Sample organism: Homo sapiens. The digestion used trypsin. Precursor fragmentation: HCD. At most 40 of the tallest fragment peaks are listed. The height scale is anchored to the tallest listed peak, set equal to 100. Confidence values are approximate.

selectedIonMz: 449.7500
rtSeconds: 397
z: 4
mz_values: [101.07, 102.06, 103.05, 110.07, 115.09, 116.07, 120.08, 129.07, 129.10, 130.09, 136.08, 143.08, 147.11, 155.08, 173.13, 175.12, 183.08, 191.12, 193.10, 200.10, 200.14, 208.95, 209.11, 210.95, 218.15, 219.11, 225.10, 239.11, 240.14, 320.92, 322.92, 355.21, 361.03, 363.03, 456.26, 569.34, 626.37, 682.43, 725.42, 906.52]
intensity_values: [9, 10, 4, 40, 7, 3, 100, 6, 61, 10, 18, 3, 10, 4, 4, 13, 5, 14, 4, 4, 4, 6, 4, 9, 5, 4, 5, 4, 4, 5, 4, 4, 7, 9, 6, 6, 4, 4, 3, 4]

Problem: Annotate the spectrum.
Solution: 147.11 = y1, 218.15 = y2, 355.21 = y3, 456.26 = y4, 569.34 = y5, 682.43 = y6, 906.52 = y8, 725.42 = y13++, 219.11 = b2, 129.10 = y1-H2O, 130.09 = y1-NH3, 200.14 = y2-H2O, 191.12 = a2, 200.10 = int(AQ), 209.11 = int(HA), 225.10 = int(SH), 239.11 = int(TH), 101.07 = immonium Q, 110.07 = immonium H, 120.08 = immonium F

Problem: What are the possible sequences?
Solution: FAQSTNLKSHILTHAK (confident, 99%)

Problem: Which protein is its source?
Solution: Transcriptional repressor protein YY1 (YY1, P25490), residues 394 to 409.

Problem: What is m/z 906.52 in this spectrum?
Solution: The ion y8 gives the peak at m/z 906.52; it corresponds to the last 8 residues (SHILTHAK), charge 1+.

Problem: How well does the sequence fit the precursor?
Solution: The expected m/z is 449.7508, making the error -1.8 ppm.

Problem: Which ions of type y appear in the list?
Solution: y1, y2, y3, y4, y5, y6, y8 and y13.